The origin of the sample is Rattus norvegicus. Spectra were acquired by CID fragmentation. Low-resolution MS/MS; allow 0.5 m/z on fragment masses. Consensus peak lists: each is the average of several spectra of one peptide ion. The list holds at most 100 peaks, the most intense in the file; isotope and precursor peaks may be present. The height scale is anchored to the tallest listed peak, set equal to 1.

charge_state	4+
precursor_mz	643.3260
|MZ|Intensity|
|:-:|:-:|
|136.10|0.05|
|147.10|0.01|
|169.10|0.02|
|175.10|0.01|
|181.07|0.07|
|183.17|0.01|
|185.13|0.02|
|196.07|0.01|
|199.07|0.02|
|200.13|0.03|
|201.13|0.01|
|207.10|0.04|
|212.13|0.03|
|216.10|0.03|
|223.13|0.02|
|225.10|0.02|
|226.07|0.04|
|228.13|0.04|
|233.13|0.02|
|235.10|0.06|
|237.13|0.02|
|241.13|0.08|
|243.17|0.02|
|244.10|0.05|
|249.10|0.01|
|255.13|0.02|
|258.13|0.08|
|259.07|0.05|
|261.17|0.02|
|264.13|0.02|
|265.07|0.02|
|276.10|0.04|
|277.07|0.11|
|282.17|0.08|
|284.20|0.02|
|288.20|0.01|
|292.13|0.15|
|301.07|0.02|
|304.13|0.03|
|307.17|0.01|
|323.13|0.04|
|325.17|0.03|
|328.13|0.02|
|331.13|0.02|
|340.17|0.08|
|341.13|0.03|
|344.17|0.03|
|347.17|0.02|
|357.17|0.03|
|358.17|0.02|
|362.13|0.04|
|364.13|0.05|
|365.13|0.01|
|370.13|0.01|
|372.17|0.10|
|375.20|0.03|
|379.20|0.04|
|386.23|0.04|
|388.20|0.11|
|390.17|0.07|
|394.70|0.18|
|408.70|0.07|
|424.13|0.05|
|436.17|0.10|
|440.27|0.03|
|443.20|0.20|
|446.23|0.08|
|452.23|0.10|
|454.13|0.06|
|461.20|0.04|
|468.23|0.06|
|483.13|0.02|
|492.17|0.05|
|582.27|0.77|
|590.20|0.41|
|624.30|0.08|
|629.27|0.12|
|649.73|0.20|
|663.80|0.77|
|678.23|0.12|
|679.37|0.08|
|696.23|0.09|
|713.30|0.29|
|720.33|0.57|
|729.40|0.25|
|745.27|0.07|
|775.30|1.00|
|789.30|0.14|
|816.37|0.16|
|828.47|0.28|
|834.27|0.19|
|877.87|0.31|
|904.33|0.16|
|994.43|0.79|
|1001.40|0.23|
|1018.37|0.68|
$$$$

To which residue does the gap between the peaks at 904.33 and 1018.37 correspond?
A difference of 114.04 is observed; it matches asparagine (N), residue mass 114.04.

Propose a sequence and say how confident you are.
{"TRPINPHSFEFLINEPNKC(cam)EK": "99%"}

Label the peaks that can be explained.
775.30: y6
663.80: b11(2+) or y16(3+)
582.27: b5
1018.37: y8
720.33: b12(2+)
590.20: b10(2+)
877.87: y14(2+)
1001.40: y8-NH3
443.20: b11(3+) or b8-H2O(2+)
834.27: y13(2+) or b14(2+)
816.37: b7
904.33: y7
292.13: b5(2+)
678.23: y5
452.23: b8(2+)
436.17: y3
696.23: y11(2+)
241.13: b2-NH3
258.13: b2
408.70: b7(2+)
468.23: b4
276.10: y2
440.27: a4

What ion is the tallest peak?
m/z 775.30 corresponds to y6, i.e. the last 6 residues (PNKCEK), charge 1+.